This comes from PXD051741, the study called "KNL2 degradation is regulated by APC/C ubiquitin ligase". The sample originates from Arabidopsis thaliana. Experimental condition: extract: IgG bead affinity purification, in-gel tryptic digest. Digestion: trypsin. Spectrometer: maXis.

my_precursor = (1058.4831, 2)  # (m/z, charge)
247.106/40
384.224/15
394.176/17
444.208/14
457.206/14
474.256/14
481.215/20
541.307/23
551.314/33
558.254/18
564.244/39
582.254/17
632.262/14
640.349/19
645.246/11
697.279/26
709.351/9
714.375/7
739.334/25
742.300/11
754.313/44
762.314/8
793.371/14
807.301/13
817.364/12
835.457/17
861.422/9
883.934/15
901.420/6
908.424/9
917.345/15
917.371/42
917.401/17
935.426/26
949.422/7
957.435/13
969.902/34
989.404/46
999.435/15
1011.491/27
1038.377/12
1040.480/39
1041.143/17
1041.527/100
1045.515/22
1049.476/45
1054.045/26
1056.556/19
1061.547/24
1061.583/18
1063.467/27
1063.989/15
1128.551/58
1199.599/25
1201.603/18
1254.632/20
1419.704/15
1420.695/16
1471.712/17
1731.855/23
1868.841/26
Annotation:
y5 551.314
y6 +Y 714.375
y9 +PET 1041.527
y10 +S 1128.551
y11 +A 1199.599
y13 +GY 1419.704
y17++ 935.426
b2 +VM(ox) 247.106
b3 +F 394.176
b4 +S 481.215
b5 +T 582.254
b6 +D 697.279
b7 +G 754.313
b8 +Y 917.371
b5-H2O 564.244
precursor-H2O++ 1049.476
Peptide: VM(ox)FSTDGYASPETYYLGAK
Confidence in the match: almost certain
Next best: n/a
Molecular formula: C96H138N20O32S
Explained intensity: 41%
Cleavages seen: 11 of 18
Observed mass: 2114.952 Da